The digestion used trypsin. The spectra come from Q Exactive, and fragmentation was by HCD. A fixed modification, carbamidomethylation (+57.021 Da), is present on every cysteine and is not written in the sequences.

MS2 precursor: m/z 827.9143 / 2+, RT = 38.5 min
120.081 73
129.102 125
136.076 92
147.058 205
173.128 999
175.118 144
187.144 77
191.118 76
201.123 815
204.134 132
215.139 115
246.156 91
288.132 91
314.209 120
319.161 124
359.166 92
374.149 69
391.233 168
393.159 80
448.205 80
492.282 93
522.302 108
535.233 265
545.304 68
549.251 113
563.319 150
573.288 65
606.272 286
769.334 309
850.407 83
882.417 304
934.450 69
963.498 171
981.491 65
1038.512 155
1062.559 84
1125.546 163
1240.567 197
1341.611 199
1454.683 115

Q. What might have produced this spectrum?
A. TVLTDSGVLYASEDGK
Assignment confidence: confident
Competing matches: n/a

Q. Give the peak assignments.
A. 173.13 = a2, 201.12 = b2, 769.33 = y7, 882.42 = y8, 606.27 = y6, 535.23 = y5, 1341.61 = y13, 1240.57 = y12, 1125.55 = y11, 1038.51 = y10, 204.13 = y2, 129.10 = y1-H2O, 319.16 = y3, 314.21 = b3, 1454.68 = y14, 215.14 = LT internal, 136.08 = imm Y, 448.21 = y4, 187.14 = LT-CO internal, 981.49 = y9

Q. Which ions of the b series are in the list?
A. b2 and b3.

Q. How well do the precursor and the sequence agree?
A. +2.6 ppm, based on a calculated m/z of 827.9121.